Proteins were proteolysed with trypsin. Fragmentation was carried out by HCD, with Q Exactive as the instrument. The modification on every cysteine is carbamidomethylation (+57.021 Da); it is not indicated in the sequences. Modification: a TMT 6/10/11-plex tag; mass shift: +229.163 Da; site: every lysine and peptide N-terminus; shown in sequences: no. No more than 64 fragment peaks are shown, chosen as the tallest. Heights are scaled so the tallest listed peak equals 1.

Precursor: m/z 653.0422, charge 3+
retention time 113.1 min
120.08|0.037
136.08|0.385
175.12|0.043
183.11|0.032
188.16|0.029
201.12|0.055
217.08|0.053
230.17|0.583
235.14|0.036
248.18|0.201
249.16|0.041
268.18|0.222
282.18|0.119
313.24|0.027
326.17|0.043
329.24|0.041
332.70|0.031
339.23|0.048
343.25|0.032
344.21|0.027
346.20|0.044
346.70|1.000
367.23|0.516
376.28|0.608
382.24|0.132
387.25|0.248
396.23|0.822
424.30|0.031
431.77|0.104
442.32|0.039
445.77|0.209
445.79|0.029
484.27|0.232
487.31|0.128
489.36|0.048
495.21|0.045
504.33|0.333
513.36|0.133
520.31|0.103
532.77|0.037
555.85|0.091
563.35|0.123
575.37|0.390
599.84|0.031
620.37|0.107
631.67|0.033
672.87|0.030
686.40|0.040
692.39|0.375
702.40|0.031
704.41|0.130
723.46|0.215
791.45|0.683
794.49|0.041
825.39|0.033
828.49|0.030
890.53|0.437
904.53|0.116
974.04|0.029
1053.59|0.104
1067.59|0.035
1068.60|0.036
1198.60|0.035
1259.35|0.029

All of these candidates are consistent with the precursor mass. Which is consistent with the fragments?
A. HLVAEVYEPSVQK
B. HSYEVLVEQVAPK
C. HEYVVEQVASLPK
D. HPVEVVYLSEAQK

Select D (HPVEVVYLSEAQK).

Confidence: 0.95
Annotated peaks: 136.08 -> imm Y; 183.11 -> internal LS-H2O; 201.12 -> internal LS; 217.08 -> internal SE; 230.17 -> intact tag; 282.18 -> b3^2; 326.17 -> internal PVE; 339.23 -> a1; 346.70 -> b4^2; 367.23 -> b1; 376.28 -> y1; 396.23 -> b5^2; 445.77 -> b6^2; 487.31 -> y2-NH3; 504.33 -> y2; 563.35 -> b3; 575.37 -> y3; 686.40 -> y4-H2O; 692.39 -> b4; 704.41 -> y4; 791.45 -> b5; 890.53 -> b6; 904.53 -> y6; 1053.59 -> b7; 1067.59 -> y7